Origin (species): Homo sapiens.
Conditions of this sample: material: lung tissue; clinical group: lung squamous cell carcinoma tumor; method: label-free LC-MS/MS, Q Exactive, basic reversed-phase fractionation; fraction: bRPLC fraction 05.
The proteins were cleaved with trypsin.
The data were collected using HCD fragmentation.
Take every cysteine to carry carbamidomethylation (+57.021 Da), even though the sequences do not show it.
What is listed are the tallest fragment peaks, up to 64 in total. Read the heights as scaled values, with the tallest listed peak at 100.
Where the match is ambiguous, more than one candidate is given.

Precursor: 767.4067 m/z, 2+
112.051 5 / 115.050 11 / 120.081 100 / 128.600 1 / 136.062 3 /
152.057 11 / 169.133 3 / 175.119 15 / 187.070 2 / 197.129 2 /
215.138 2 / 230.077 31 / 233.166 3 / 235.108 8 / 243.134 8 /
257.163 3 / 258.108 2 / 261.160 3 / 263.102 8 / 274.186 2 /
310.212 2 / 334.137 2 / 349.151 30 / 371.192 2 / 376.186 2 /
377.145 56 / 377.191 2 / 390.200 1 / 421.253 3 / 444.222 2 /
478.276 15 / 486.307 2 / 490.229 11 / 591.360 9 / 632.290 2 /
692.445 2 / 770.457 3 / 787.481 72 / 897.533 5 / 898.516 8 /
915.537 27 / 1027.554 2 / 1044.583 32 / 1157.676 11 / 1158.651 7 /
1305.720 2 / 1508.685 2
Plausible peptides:
#1 [Carbamyl]-ADFLEQPVLGFVR (firm, 99%)
Calculated mass: 1532.7987 Da; Mass error: +0.1 ppm; Cleavages seen: 11 of 12; From protein: Band 3 anion transport protein (SLC4A1, P02730); Residues: 234-246; Taxon: Homo sapiens; Measured neutral mass: 1532.799 Da; Order not fixed by the main ion series: P7-V8
Labelled peaks: y1 175.119, y2 274.186, y3 421.253, y4 478.276, y5 591.360, y7 787.481, y8 915.537, y9 1044.583, b1 115.050, b2 230.077, b3 377.145, b4 490.229, y2-NH3 257.163, y7-NH3 770.457, y8-NH3 898.516, y9-NH3 1027.554, a3 349.151, int. PV-CO 169.133, int. PV 197.129, int. LE-CO 215.138, int. FL-CO 233.166, int. DF-CO 235.108, int. LE 243.134, int. EQ 258.108, int. FL 261.160, int. DF 263.102, int. PVL 310.212, int. LEQ 371.192, int. DFL 376.186, int. FLE 390.200, imm(F) 120.081